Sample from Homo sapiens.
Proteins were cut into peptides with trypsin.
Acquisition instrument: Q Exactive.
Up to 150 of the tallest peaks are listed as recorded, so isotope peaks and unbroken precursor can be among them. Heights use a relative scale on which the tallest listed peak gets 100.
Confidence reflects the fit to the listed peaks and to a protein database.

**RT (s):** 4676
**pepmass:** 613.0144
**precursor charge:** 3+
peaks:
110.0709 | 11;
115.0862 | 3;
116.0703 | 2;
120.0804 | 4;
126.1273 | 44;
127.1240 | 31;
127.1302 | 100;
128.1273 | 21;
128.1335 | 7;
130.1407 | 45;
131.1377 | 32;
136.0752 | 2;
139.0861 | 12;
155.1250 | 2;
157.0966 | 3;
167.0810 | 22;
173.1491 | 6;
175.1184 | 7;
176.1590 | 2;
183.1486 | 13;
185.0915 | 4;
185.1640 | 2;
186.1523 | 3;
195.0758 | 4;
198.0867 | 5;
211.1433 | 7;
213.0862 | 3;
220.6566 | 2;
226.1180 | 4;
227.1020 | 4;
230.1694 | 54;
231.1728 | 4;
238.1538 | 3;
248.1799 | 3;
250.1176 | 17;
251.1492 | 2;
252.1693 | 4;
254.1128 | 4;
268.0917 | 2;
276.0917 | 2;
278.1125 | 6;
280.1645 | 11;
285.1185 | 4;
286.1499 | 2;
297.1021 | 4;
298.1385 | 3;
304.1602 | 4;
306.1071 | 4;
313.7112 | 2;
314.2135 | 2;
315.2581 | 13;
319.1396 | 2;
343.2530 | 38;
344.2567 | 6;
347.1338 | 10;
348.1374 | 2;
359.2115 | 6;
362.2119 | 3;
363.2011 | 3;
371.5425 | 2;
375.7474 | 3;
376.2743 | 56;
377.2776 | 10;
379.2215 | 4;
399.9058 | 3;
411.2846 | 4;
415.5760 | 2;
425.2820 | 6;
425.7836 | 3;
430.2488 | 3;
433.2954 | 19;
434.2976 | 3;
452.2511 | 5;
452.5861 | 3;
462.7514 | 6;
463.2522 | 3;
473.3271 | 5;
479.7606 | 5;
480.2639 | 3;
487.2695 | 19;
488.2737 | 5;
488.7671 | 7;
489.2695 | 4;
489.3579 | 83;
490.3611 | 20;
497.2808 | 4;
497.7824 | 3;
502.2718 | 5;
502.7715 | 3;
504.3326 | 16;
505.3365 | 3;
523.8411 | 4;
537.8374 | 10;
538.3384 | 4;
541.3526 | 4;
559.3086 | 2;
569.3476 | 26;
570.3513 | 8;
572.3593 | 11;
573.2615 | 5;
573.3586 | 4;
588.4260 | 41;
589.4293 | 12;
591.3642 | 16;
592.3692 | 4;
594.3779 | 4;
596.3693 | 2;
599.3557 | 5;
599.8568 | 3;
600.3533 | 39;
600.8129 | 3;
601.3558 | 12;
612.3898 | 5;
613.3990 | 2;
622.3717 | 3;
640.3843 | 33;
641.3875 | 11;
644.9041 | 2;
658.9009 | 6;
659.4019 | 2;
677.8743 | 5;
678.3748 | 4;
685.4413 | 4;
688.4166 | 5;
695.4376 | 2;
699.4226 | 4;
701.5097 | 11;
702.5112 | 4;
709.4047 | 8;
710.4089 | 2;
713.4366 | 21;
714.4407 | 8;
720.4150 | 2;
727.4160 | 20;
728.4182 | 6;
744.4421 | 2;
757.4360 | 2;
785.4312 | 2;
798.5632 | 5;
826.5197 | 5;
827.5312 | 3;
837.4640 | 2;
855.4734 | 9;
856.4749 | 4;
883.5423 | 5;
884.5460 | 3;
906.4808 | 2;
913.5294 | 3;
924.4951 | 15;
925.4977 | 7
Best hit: [+229.1629]-EAGLILGVS[+79.9663]PSAGK[+229.1629]
ID confidence: 99%
Modified residues: a TMT 6/10/11-plex tag on the N-terminus, phosphorylation on S9 and a TMT 6/10/11-plex tag on K14; Molecular formula: C73[13C]8H140N17[15N]2O26P; Theoretical neutral mass: 1836.0164 Da; Cleavages seen: 12 of 13; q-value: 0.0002; Source protein: DnaJ homolog subfamily C member 15 (DNAJC15, Q9Y5T4); Species: Homo sapiens; Precursor neutral mass: 1836.021 Da
Marked peaks: 127.1302 [reporter ion], 376.2743 [y1], 230.1694 [whole tag], 130.1407 [reporter ion], 126.1273 [reporter ion], 600.3533 [b4], 131.1377 [reporter ion], 127.1240 [reporter ion], 713.4366 [b5], 128.1273 [reporter ion], 487.2695 [b3], 433.2954 [y2], 591.3642 [y4], 504.3326 [y3], 601.3558 [b4 iso1], 572.3593 [a4], 377.2776 [y1 iso1], 714.4407 [b5 iso1], 128.1335 [reporter ion], 359.2115 [b1], 826.5197 [b6], 488.2737 [b3 iso1], 688.4166 [y5], 883.5423 [b7], 592.3692 [y4 iso1], 573.3586 [a4 iso1], 231.1728 [whole tag iso1], 685.4413 [a5], 379.2215 [y6-H3PO4^2+], 434.2976 [y2 iso1], 430.2488 [b2], 884.5460 [b7 iso1], 505.3365 [y3 iso1], 913.5294 [y8-H3PO4], 757.4360 [y6-H3PO4]